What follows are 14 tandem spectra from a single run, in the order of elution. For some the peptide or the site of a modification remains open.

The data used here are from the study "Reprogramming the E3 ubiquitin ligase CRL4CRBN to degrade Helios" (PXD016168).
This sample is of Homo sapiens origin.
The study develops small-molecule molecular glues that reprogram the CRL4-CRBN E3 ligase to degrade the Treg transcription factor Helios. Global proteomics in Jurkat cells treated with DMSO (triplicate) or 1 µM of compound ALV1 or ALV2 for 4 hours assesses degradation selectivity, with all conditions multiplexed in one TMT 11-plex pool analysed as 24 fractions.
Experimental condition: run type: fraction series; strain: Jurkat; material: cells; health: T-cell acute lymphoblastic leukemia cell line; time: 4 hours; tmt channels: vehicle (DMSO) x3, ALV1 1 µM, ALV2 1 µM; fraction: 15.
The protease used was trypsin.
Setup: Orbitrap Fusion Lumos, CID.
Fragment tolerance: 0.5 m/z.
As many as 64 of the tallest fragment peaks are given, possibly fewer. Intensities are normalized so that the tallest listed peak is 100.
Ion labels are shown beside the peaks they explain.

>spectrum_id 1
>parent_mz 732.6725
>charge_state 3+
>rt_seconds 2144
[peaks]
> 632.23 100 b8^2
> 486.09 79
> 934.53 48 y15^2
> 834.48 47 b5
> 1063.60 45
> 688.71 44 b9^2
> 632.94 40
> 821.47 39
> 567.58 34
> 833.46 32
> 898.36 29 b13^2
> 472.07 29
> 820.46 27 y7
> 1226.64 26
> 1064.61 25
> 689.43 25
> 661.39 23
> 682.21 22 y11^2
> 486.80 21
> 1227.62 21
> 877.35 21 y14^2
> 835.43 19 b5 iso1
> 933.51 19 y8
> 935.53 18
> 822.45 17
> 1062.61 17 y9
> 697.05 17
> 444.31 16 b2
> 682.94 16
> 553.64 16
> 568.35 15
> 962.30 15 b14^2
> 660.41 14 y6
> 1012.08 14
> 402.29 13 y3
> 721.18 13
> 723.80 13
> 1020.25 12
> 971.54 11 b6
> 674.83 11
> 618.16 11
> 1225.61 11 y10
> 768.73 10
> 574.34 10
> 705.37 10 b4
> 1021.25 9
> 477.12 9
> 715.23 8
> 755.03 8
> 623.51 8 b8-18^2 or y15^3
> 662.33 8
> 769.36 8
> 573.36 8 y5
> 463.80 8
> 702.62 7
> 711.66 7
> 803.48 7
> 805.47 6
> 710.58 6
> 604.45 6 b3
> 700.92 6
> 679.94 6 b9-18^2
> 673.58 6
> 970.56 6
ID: (+229.16)-VDC(+57.02)TQ(+0.98)HYELC(+57.02)SGNQVR
Confidence in the match: moderate
Could also be: (+229.16)-VDC(+57.02)TQHYELC(+57.02)SGN(+0.98)QVR [very low]
The fragments leave the site open.
Precursor neutral mass: 2194.996 Da

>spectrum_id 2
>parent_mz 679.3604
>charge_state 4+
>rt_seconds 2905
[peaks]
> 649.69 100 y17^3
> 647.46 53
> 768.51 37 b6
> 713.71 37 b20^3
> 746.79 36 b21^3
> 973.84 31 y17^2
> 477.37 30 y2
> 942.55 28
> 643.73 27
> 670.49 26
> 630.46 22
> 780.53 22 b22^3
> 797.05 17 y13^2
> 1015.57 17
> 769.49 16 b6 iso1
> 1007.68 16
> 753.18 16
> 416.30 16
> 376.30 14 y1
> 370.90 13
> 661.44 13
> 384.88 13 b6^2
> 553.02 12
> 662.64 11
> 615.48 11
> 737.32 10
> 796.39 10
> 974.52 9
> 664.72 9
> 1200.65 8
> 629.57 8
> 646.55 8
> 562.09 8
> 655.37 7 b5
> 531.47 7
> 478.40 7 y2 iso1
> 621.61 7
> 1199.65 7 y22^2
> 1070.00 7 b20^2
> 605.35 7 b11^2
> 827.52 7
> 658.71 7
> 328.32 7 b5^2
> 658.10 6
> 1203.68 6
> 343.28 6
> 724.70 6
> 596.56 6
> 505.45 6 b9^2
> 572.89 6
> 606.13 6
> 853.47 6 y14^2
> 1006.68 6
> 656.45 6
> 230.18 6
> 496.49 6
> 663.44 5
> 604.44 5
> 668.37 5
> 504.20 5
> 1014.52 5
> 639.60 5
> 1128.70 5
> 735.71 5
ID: (+229.16)-SHSGGIPGSLSGGISHN(+0.98)SM(+15.99)EVTK(+229.16)
Confidence in the match: low
Could also be: (+229.16)-SHSGGIPGSLSGGISHNSM(+15.99)EVTK(+229.16) picked at isotope +1 [very low]
Deamidation and a 13C precursor both add about 1 Da.
Precursor neutral mass: 2713.412 Da

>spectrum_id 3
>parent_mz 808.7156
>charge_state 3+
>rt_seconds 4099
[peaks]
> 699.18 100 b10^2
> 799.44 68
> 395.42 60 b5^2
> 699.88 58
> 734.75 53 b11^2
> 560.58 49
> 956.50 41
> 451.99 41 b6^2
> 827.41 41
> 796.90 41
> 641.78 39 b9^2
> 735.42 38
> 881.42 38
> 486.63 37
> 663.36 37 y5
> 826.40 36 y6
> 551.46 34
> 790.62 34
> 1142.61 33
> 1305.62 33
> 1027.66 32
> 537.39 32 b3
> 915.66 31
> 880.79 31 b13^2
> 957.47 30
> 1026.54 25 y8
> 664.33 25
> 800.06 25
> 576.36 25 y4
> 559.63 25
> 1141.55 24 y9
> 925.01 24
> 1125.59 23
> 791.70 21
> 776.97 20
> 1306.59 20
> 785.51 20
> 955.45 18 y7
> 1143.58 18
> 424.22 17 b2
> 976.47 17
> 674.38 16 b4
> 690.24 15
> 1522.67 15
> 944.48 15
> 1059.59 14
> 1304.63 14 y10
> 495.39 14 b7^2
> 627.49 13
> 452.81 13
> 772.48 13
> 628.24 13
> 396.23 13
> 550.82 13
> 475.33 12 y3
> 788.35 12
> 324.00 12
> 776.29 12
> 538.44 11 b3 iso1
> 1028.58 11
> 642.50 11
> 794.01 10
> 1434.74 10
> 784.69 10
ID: (+229.16)-GHLHDLSEYDAEYSTWNR picked at isotope +2
Confidence in the match: very high
Could also be: none
Calculated mass: 2421.1188 Da; Matched intensity: 35%; Precursor neutral mass: 2423.125 Da (M+2 peak)

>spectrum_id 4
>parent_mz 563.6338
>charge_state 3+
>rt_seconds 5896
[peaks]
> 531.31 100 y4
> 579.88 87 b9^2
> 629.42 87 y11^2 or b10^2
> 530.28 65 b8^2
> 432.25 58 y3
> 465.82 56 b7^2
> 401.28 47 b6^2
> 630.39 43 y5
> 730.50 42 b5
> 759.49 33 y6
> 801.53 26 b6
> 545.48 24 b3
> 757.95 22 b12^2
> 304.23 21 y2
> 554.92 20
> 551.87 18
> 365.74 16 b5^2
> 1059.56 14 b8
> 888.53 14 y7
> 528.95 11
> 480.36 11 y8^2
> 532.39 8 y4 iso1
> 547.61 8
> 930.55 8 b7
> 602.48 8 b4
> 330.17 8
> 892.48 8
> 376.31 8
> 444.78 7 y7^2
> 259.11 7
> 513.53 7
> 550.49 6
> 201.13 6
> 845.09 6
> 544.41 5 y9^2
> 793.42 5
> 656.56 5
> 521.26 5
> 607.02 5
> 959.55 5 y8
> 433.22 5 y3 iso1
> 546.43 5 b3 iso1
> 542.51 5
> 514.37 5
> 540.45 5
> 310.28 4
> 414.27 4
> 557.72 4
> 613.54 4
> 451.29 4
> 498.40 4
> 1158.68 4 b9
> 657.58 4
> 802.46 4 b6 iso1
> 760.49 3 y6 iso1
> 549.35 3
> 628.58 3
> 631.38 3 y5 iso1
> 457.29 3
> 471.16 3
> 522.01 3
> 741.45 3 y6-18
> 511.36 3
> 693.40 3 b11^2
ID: (+229.16)-AMLGQAEEVVQER
Confidence in the match: very high
Could also be: none
Calculated mass: 1687.8766 Da; Matched intensity: 81%; Precursor neutral mass: 1687.880 Da

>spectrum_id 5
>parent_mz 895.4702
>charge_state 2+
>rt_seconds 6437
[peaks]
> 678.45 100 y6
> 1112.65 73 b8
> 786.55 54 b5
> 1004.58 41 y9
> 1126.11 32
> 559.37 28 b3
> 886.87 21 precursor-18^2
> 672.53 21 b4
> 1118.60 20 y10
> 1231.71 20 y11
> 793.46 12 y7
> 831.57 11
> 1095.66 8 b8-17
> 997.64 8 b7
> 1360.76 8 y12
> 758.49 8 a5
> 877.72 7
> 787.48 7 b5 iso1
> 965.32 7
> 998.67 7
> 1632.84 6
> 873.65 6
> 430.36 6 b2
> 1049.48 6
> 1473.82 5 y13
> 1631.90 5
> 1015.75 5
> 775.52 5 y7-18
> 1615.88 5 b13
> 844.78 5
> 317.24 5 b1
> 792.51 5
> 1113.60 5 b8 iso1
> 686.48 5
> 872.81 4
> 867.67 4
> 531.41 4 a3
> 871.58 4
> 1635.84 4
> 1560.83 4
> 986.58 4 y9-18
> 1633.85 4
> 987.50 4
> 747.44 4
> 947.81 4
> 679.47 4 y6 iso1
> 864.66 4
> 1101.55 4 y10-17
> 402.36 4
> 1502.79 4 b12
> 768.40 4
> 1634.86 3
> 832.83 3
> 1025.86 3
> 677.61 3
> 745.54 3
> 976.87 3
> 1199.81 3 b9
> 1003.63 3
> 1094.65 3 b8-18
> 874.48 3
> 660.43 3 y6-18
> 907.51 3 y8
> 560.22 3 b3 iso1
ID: (+229.16)-SLELNPNN(+0.98)STAMLR
Confidence in the match: very high
Could also be: none
Calculated mass: 1788.9243 Da; Matched intensity: 73%; Precursor neutral mass: 1788.926 Da

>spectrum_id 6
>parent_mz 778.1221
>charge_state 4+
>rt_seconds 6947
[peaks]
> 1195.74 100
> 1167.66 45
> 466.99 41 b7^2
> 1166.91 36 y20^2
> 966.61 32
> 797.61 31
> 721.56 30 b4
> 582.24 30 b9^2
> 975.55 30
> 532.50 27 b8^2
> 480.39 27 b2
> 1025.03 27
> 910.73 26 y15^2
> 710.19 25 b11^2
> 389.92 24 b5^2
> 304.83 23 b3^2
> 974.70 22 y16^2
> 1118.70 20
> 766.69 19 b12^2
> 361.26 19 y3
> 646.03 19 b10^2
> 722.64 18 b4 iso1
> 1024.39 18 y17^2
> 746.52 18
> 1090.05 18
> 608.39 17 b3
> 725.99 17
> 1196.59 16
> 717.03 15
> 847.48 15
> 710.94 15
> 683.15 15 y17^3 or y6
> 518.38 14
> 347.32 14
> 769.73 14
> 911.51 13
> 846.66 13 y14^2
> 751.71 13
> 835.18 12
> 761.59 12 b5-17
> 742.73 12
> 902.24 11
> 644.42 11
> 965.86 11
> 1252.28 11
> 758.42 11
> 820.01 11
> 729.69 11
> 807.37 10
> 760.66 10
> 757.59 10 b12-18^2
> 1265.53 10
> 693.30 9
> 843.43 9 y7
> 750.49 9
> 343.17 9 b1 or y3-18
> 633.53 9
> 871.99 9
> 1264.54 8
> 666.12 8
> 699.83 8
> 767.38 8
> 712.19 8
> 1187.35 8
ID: (+229.16)-IHQIGPGMVQQIQ(+0.98)SVC(+57.02)MEC(+57.02)QGHGER
Confidence in the match: very low
Could also be: (+229.16)-IHQIGPGMVQQ(+0.98)IQSVC(+57.02)MEC(+57.02)QGHGER [very low]; (+229.16)-IHQIGPGMVQQIQSVC(+57.02)MEC(+57.02)Q(+0.98)GHGER [very low]; (+229.16)-IHQIGPGMVQ(+0.98)QIQSVC(+57.02)MEC(+57.02)QGHGER [very low]
The fragments leave the site open.
Precursor neutral mass: 3108.459 Da

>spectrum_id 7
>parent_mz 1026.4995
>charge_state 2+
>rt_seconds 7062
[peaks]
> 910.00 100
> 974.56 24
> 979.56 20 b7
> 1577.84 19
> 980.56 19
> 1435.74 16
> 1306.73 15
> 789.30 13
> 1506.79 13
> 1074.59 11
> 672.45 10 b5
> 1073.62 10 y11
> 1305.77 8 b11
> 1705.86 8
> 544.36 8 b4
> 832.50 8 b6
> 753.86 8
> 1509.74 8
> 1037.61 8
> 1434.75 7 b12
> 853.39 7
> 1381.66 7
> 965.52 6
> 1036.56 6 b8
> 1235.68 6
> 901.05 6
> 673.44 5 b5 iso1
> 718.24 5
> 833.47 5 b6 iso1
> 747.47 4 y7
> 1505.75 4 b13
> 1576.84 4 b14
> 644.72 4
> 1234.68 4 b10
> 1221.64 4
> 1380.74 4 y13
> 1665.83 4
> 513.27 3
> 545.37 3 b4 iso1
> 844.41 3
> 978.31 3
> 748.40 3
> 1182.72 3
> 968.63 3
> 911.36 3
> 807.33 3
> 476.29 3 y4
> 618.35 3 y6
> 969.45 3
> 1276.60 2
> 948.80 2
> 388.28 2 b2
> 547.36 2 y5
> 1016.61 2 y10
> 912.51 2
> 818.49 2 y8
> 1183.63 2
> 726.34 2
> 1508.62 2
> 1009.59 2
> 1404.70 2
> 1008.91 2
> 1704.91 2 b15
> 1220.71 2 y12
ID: (+229.16)-SAGVQC(+57.02)FGPTAEAAQLES
Confidence in the match: very high
Could also be: none
Calculated mass: 2050.9833 Da; Matched intensity: 27%; Precursor neutral mass: 2050.984 Da

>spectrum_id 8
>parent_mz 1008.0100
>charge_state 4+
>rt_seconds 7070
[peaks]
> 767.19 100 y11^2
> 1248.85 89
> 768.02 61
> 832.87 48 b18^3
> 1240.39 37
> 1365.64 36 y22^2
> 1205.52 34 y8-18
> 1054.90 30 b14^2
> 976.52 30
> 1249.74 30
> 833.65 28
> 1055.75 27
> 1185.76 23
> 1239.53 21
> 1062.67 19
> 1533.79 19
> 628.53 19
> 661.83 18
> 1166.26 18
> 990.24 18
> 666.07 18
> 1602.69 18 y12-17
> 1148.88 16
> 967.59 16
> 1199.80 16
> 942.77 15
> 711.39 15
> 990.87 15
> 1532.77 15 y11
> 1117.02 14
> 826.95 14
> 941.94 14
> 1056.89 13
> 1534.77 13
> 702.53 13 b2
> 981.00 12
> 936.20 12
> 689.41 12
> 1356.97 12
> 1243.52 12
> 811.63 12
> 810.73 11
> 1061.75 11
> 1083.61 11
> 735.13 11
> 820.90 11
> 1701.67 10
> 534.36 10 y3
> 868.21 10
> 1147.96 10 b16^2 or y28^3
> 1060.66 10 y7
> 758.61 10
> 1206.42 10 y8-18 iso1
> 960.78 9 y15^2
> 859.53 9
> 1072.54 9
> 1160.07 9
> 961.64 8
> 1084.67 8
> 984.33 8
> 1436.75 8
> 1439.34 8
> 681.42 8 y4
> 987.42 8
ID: (+229.16)-K(+229.16)DIDHETVVEEQIIGENSPPDYSEYM(+15.99)TGK(+229.16) picked at isotope +2
Confidence in the match: low
Could also be: (+229.16)-K(+229.16)DIDHETVVEEQ(+0.98)IIGENSPPDYSEYM(+15.99)TGK(+229.16) picked at isotope +1 [very low]
Deamidation and a 13C precursor both add about 1 Da.
Precursor neutral mass: 4028.011 Da (M+2 peak)

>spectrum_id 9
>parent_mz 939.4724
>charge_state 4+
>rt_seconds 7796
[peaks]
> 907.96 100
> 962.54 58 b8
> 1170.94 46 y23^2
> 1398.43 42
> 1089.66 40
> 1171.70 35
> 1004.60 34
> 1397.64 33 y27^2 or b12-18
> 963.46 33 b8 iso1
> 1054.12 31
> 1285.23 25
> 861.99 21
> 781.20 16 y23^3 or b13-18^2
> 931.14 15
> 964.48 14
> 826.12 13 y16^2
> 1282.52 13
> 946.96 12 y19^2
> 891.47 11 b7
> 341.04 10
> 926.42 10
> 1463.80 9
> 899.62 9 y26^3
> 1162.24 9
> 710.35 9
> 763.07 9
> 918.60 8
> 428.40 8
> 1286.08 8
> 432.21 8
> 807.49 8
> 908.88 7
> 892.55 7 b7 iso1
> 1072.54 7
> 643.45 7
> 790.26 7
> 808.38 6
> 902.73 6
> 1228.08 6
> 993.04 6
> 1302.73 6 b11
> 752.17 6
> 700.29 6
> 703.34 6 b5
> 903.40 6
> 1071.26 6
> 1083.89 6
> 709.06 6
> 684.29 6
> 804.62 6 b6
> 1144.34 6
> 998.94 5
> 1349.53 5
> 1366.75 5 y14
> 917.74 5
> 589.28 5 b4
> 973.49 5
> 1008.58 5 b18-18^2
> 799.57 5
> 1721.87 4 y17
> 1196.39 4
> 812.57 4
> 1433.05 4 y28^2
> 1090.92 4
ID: (+229.16)-SNGTNTSAPQDIYAVN(+0.98)GIAFHPVHGTLATVGSDGR
Confidence in the match: very low
Could also be: (+229.16)-SNGTNTSAPQDIYAVNGIAFHPVHGTLATVGSDGR(+0.98) [very low]
The fragments leave the site open.
Precursor neutral mass: 3753.860 Da

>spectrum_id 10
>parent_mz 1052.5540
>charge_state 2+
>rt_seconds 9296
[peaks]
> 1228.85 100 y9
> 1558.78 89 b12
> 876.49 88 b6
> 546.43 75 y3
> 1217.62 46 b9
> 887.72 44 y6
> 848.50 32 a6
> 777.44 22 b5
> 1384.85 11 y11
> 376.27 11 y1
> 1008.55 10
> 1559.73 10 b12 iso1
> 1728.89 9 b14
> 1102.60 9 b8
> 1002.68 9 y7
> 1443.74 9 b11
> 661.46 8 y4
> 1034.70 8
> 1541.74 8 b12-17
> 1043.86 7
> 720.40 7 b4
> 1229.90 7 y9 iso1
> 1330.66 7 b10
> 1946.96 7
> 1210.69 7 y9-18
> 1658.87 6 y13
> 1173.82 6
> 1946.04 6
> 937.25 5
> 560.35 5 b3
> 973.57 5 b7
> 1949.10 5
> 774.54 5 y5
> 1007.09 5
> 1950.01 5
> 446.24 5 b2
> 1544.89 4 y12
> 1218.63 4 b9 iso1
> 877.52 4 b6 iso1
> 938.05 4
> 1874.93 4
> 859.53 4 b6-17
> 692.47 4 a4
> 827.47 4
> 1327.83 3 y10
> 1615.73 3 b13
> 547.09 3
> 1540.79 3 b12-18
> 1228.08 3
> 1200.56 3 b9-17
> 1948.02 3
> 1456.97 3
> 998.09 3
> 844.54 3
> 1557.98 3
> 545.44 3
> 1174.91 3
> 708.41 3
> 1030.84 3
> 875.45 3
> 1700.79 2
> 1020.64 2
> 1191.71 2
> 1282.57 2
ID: (+229.16)-SENC(+57.02)GVPEDLLN(+0.98)GLK(+229.16)
Confidence in the match: very high
Could also be: none
Calculated mass: 2103.0924 Da; Matched intensity: 85%; Precursor neutral mass: 2103.093 Da

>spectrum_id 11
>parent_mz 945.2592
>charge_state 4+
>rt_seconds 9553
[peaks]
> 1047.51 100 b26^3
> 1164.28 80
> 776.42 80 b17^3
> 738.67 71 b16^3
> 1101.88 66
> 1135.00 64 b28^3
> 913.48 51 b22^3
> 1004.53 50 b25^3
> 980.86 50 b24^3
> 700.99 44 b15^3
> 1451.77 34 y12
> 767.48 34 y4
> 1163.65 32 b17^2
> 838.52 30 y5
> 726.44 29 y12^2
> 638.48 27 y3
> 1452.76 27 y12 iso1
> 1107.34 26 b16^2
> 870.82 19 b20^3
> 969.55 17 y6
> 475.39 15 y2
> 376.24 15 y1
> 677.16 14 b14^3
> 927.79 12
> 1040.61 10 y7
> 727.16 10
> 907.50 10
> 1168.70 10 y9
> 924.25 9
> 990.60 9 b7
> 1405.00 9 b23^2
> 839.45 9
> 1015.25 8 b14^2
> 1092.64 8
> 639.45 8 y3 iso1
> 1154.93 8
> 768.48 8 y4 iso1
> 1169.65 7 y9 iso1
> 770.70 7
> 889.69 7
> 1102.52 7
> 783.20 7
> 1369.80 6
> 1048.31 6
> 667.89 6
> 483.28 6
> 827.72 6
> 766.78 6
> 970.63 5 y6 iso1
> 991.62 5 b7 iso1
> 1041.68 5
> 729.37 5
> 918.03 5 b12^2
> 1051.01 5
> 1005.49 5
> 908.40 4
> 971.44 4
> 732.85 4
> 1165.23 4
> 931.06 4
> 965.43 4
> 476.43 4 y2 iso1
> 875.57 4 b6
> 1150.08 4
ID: (+229.16)-TLTSQDDK(+229.16)PLNYGHALLPGEGAAMAEYVK(+229.16) picked at isotope +1
Confidence in the match: high
Could also be: none
Calculated mass: 3776.0063 Da; Matched intensity: 74%; Precursor neutral mass: 3777.008 Da (M+1 peak)

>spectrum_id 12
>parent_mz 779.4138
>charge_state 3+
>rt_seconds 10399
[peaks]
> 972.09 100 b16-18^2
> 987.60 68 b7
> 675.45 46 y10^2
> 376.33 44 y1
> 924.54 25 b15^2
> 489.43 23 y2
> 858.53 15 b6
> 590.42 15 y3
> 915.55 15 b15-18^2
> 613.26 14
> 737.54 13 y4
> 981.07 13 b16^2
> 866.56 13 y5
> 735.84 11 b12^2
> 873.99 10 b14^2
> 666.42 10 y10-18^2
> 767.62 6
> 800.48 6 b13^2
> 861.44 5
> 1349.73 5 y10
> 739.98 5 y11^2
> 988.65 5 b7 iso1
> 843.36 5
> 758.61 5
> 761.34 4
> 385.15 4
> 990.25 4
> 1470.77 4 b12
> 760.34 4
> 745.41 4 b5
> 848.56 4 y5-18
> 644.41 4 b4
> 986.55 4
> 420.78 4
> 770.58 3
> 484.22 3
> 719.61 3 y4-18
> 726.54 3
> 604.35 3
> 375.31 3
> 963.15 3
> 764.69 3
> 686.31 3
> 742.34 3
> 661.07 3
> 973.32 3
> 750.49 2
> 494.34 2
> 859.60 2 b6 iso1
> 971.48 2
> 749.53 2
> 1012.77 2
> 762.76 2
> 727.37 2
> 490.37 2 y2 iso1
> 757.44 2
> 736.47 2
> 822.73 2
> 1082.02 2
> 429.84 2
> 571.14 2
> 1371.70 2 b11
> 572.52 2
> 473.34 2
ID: (+229.16)-GDLETLQ(+0.98)PGDDVEFTIK(+229.16)
Confidence in the match: very high
Could also be: none
Calculated mass: 2335.2201 Da; Matched intensity: 79%; Precursor neutral mass: 2335.220 Da

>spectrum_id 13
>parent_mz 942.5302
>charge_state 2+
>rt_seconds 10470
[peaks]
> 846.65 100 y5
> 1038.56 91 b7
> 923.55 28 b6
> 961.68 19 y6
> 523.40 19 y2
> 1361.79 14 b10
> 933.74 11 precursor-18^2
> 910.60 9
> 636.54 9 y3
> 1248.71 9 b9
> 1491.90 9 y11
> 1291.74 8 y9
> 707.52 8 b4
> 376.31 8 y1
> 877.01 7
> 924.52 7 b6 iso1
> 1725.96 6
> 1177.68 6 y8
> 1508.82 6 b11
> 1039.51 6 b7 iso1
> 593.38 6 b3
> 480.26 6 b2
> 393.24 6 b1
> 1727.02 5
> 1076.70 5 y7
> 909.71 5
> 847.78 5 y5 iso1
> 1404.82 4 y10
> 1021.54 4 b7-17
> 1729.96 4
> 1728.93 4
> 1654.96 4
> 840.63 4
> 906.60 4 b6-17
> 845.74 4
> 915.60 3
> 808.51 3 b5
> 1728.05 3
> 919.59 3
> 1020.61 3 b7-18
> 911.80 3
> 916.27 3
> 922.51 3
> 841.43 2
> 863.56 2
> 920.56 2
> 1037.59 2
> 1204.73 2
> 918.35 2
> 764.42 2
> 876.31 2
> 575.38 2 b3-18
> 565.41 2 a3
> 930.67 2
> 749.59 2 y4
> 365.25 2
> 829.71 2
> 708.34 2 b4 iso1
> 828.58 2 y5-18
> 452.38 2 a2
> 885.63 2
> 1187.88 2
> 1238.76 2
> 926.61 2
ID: (+229.16)-YSLNTDDPLIFK(+229.16)
Confidence in the match: very high
Could also be: none
Calculated mass: 1883.0446 Da; Matched intensity: 81%; Precursor neutral mass: 1883.046 Da

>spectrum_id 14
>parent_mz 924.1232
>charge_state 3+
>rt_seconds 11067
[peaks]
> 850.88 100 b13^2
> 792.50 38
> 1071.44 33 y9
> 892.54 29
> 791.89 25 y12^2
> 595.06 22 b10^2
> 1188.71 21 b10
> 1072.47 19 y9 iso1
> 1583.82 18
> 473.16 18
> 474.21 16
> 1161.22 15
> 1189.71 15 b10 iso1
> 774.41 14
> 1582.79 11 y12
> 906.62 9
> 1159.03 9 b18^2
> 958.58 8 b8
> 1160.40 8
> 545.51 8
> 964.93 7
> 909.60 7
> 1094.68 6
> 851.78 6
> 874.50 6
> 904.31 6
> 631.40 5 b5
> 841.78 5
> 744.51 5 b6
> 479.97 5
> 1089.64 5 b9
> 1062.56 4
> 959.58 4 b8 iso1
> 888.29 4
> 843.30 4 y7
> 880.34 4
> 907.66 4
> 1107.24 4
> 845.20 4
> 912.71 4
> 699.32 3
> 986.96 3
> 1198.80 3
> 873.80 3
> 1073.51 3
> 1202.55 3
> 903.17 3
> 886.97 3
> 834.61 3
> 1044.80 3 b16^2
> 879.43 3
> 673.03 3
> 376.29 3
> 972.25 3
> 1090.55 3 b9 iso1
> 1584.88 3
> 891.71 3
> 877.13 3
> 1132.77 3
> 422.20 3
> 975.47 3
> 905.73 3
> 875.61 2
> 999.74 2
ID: (+229.16)-SGDAAIVDMVPGK(+229.16)PMC(+57.02)VESFSD
Confidence in the match: very high
Could also be: none
Calculated mass: 2769.3429 Da; Matched intensity: 48%; Precursor neutral mass: 2769.348 Da